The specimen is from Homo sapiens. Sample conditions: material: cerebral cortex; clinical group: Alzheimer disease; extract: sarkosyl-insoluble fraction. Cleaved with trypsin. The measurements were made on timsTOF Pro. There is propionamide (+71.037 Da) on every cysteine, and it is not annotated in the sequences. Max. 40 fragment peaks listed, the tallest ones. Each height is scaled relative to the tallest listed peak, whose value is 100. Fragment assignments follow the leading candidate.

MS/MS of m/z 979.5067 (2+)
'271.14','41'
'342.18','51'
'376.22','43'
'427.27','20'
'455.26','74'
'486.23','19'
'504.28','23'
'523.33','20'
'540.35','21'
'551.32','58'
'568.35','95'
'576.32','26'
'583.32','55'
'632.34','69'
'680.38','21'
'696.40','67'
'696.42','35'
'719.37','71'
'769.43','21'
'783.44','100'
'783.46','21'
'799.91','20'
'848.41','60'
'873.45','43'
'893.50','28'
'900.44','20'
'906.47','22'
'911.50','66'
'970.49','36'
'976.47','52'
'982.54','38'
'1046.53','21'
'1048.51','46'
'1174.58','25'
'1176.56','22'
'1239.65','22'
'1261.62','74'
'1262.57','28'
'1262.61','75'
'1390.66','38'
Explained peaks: {"271.14": "int AAQ", "342.18": "b_4", "376.22": "y_3", "455.26": "b_5", "504.28": "y_4", "551.32": "b_6-NH3", "568.35": "b_6", "632.34": "y_6", "696.40": "b_7", "719.37": "y_7", "783.44": "b_8", "799.91": "y_15-H2O²⁺", "848.41": "y_8", "893.50": "b_9-H2O", "911.50": "b_9", "970.49": "parent-H2O²⁺", "976.47": "y_9", "982.54": "b_10", "1239.65": "b_12", "1262.61": "y_12", "1390.66": "y_13"}
Hits:
1) AAAQLLQSQAQQ(deam)SGAQQTK (prob. 0.95)
PTMs: deamidation on Q12; Formula: C80H136N26O31; Calculated monoisotopic mass: 1956.9865 Da; Share of listed intensity explained: 67%; Cleavages seen: 12 of 18; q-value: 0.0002; Species: Homo sapiens; Precursor neutral mass: 1956.999 Da; Order taken from the database: A1-Q4, G14-A15, Q17-K19